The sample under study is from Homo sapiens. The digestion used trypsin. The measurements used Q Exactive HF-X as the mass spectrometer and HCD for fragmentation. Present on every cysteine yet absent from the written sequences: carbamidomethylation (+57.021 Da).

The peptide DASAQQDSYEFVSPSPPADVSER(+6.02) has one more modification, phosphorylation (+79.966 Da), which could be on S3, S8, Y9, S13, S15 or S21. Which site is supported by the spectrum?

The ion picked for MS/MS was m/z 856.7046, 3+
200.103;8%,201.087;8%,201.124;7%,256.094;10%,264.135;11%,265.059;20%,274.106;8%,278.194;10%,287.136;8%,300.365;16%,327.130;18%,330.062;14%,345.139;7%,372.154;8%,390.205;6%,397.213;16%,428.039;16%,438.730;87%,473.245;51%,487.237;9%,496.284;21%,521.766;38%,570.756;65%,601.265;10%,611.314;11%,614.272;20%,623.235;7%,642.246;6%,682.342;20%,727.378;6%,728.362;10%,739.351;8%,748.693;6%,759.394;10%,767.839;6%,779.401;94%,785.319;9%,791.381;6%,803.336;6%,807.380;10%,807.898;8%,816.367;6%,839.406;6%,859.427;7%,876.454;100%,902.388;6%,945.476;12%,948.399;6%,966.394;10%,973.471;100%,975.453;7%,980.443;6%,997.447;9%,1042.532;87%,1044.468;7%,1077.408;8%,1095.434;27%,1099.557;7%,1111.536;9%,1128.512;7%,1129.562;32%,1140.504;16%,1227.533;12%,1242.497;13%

Ion(s) y10++ at 570.756 and y10 at 1140.504: match for S15, no match for S13. Evidence: y10++ at 570.756, y11++ at 614.272 and b10 at 1095.434. Fits S15. Does not fit Y9. Ion evidence (y8++ at 438.730, y7 at 779.401 and y8 at 876.454) fits S15, not S21. The modification is on S15: DASAQQDSYEFVSPS(+79.97)PPADVSER(+6.02).

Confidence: near certain, 99%
Explained peaks:
200.103  internal AQ
256.094  b3-H2O
265.059  internal PS(+79.97)
274.106  b3
287.136  internal SAQ
327.130  b4-H2O
345.139  b4
372.154  internal QQD
390.205  y7++
397.213  y3
438.730  y8++
473.245  y9-H3PO4++
496.284  y4
521.766  y10-H3PO4++
570.756  y10++
601.265  b6
611.314  y5
614.272  y11++
682.342  y6
779.401  y7
785.319  b8-H2O
859.427  y8-NH3
876.454  y8
945.476  y9-H3PO4
966.394  b9
1042.532  y10-H3PO4
1077.408  b10-H2O
1095.434  b10
1129.562  y11-H3PO4
1140.504  y10
1227.533  y11
1242.497  b11